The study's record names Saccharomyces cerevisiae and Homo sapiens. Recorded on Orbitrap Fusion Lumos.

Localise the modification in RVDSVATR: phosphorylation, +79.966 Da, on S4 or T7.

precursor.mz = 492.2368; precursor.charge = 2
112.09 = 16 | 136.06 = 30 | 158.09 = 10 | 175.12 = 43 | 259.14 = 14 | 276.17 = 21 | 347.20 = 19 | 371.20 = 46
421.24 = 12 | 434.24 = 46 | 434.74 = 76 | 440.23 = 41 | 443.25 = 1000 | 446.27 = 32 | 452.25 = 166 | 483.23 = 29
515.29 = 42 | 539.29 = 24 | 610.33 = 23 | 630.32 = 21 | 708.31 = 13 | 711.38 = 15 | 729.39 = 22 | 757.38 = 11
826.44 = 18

The site is S4, and the peptide is written RVDS[+79.9663]VATR. The modification must be on S4, not on T7, to fit y2 at 276.17, y3 at 347.20 and y4 at 446.27.

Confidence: 0.99
Peak identities: 112.09 (immonium R-NH3), 158.09 (y1-NH3), 175.12 (y1), 259.14 (y2-NH3), 276.17 (y2), 347.20 (y3), 371.20 (b3), 440.23 (b4-H3PO4), 443.25 (parent-H3PO4^2+), 446.27 (y4), 483.23 (parent-H2O^2+), 515.29 (y5-H3PO4), 539.29 (b5-H3PO4), 610.33 (b6-H3PO4), 630.32 (y6-H3PO4), 708.31 (b6), 711.38 (b7-H3PO4), 729.39 (y7-H3PO4)